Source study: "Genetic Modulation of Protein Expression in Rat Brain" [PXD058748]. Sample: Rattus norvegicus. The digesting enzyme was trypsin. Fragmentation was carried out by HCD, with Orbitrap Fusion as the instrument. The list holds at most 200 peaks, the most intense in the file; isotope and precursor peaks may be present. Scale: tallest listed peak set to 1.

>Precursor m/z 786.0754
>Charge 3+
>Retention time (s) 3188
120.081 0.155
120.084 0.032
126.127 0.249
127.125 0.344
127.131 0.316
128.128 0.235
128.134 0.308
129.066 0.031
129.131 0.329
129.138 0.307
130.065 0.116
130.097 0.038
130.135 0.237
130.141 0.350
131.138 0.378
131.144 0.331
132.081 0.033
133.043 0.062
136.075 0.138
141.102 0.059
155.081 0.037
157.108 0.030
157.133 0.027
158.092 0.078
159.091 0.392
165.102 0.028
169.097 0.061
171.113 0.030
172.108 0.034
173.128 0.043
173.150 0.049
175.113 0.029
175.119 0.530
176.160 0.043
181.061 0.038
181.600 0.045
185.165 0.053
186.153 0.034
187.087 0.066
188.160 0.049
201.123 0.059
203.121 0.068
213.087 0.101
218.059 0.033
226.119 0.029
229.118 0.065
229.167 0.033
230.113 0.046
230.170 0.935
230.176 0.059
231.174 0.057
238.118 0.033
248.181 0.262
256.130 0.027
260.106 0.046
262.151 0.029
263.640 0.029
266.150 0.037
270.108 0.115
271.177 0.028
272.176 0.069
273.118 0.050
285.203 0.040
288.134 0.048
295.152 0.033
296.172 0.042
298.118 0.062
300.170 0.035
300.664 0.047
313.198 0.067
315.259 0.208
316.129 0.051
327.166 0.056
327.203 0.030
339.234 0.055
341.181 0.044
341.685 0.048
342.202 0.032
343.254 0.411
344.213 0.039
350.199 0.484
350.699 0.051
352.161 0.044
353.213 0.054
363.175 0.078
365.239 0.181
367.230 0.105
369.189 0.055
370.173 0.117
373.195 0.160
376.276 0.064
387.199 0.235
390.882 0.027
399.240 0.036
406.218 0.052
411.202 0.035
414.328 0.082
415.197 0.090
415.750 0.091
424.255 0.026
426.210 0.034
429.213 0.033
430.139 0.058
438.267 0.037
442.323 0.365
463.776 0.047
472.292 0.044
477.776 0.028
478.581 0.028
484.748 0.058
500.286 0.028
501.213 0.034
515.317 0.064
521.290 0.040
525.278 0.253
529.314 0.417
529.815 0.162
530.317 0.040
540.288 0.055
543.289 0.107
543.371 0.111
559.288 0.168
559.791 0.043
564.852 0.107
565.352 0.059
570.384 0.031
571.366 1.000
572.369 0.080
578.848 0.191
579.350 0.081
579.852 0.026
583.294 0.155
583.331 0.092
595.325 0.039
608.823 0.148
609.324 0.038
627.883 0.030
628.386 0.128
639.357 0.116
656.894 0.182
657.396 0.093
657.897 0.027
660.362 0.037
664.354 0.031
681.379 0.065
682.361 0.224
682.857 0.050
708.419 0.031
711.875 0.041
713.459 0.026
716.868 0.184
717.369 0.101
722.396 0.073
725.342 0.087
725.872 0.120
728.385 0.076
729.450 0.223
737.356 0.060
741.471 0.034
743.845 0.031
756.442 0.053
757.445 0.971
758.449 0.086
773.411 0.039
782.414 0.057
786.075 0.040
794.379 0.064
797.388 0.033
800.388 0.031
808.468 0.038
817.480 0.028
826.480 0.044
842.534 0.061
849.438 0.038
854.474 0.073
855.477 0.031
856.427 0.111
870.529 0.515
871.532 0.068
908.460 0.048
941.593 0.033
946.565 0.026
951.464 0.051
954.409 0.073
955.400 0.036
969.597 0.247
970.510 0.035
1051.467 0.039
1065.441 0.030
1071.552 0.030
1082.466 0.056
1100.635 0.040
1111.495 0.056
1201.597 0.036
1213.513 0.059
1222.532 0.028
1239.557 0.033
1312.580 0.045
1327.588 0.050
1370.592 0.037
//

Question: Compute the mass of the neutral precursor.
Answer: Multiplying (m/z − 1.00728) by 3 gives a neutral mass of 2355.204 Da.

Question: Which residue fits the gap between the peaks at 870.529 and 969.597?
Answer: Difference 99.068, in line with valine (V) (residue mass 99.068).

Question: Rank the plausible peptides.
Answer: {"[+229.1629]-LVEWIVMQC[+57.0215]GPDVGRPDR": "firm"}

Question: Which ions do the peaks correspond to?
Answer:
175.119  y1
387.199  y3
300.664  y5(2+)
350.199  y6(2+)
484.748  y9(2+)
743.845  y13(2+)
800.388  y14(2+)
343.254  b1
442.323  b2
571.366  b3
757.445  b4
870.529  b5
969.597  b6
1100.635  b7
157.108  y1-H2O
158.092  y1-NH3
273.118  y2-NH3
369.189  y3-H2O
370.173  y3-NH3
263.640  y4-NH3(2+)
583.294  y5-NH3
681.379  y6-H2O
682.361  y6-NH3
341.685  y6-NH3(2+)
797.388  y7-NH3
951.464  y9-NH3
1111.495  y10-NH3
1239.557  y11-NH3
1370.592  y12-NH3
315.259  a1
414.328  a2
543.371  a3
729.450  a4
842.534  a5
786.075  prec(3+)
155.081  int(GP)
201.123  int(VE-CO)
213.087  int(PD)
218.059  int(C[+57.0215]G)
229.118  int(VE)
260.106  int(MQ)
270.108  int(GPD)
272.176  int(WI-CO)
288.134  int(EW-CO)
298.118  int(EW-H2O)
300.170  int(WI)
313.198  int(VGR)
316.129  int(EW)
399.240  int(WIV)
411.202  int(EWI-H2O)
415.197  int(VEW)
426.210  int(GRPD)
429.213  int(EWI)
430.139  int(C[+57.0215]GPD)
525.278  int(PDVGR)
133.043  Imm-C(cam)
159.091  Imm-W
230.170  intact tag
126.127  reporter
127.125  reporter
127.131  reporter
128.128  reporter
128.134  reporter
129.131  reporter
129.138  reporter
130.135  reporter
130.141  reporter
131.138  reporter
131.144  reporter
231.174  intact tag 13C
350.699  y6(2+) 13C
572.369  b3 13C
758.449  b4 13C
871.532  b5 13C

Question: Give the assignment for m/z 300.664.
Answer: The ion observed at m/z 300.664 is y5(2+). It represents the last 5 residues (GRPDR), charge 2+.

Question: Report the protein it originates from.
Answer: Transgelin (Tagln, P31232), residues 30 to 47 (not unique: other genes encoding it, 1).

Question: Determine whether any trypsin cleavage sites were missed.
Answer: None.